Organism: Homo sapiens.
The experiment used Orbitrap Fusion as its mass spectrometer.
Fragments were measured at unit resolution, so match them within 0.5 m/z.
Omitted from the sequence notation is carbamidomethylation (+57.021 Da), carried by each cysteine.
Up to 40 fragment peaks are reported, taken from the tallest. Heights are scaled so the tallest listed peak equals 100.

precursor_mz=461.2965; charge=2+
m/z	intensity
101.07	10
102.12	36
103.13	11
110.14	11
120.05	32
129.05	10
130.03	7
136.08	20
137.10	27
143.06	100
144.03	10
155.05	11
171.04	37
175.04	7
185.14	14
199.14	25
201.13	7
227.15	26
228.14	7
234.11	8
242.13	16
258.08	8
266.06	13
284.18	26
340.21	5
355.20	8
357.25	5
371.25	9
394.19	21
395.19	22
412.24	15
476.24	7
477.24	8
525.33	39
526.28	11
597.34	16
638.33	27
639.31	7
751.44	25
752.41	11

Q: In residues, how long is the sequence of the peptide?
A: It has 8 residues.

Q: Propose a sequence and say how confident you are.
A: AVLLLQEK(+8)
Certainty: 0.99

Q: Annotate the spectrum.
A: 137.10 = y1-H2O, 143.06 = a2, 155.05 = y1, 171.04 = b2, 266.06 = b3-H2O or y2-H2O, 284.18 = y2 or b3, 394.19 = y3-H2O, 395.19 = y3-NH3, 412.24 = y3, 525.33 = y4, 526.28 = y4 iso1, 638.33 = y5, 639.31 = y5 iso1, 751.44 = y6, 752.41 = y6 iso1

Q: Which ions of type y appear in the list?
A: y1, y3, y4, y5 and y6.

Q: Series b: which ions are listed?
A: b2.